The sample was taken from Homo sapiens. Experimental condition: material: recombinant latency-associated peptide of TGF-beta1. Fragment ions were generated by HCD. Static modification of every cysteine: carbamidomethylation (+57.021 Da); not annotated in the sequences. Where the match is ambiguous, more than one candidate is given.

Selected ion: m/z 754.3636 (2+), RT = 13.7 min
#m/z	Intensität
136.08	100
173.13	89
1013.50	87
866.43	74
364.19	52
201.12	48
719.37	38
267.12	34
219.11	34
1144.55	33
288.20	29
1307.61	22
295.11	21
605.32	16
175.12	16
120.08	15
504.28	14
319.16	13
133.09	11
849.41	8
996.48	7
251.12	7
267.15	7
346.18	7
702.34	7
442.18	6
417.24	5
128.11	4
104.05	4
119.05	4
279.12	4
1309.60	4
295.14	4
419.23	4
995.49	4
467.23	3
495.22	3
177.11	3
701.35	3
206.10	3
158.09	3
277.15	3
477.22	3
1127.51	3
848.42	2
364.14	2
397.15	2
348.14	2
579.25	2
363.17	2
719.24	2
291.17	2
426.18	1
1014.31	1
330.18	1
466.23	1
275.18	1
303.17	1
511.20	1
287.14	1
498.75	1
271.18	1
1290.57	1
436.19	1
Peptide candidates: {"SIYMFFNTSELR": "99%"}
Chemical formula: C69H102N16O20S
Theoretical neutral mass: 1506.7177 Da
Precursor error: -3.3 ppm
Explained intensity: 89%
Bonds covered: 10 of 11
Stretches of unproven order: S1-I2
Assignments:
- y1, 175.12
- y2, 288.20
- y3, 417.24
- y4, 504.28
- y5, 605.32
- y6, 719.37
- y7, 866.43
- y8, 1013.50
- y9, 1144.55
- y10, 1307.61
- b2, 201.12
- b3, 364.19
- b4, 495.22
- y1-NH3, 158.09
- y2-NH3, 271.18
- y6-H2O, 701.35
- y6-NH3, 702.34
- y7-H2O, 848.42
- y7-NH3, 849.41
- y8-H2O, 995.49
- y8-NH3, 996.48
- y8-NH3++, 498.75
- y9-NH3, 1127.51
- y10-NH3, 1290.57
- b3-H2O, 346.18
- b4-H2O, 477.22
- a2, 173.13
- a4, 467.23
- MF-CO internal, 251.12
- YM-CO internal, 267.12
- FF-CO internal, 267.15
- IY internal, 277.15
- MF internal, 279.12
- YM internal, 295.11
- FF internal, 295.14
- FNT internal, 363.17
- MFF internal, 426.18
- YMF internal, 442.18
- imm. M, 104.05
- imm. F, 120.08
- imm. Y, 136.08